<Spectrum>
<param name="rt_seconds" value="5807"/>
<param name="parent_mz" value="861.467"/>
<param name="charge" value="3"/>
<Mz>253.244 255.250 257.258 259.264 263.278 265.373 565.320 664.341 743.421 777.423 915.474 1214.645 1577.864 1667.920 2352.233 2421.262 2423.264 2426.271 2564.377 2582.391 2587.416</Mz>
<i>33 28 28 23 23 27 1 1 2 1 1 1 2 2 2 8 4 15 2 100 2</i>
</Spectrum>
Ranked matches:
- [TMTpro]-C[Carbamidomethyl]QAILDETK[TMTpro]GDYEK[TMTpro] (90%)
Molecular formula: C94[13C]21H187N21[15N]6O36S | Theoretical neutral mass: 2581.3879 Da | Bond coverage: 5 of 13 | From protein: Annexin (Anxa1, G3I5L3) | Precursor neutral mass: 2581.379 Da | Cleavage: one end was not made by the enzyme
Peak identities: y3 at 743.421, y5 at 915.474, y8 at 1577.864, b3 at 664.341, b4 at 777.423, b9 at 1667.920, p at 2582.391

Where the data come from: The sample under study is from Cricetulus griseus. Recorded for this sample: run type: fraction series; strain: CHO-K1 GS; material: cells; extract: tryptic peptides, high pH reversed-phase fraction; fraction: fraction 3. The proteins had been digested by trypsin. MS/MS acquired on timsTOF Pro.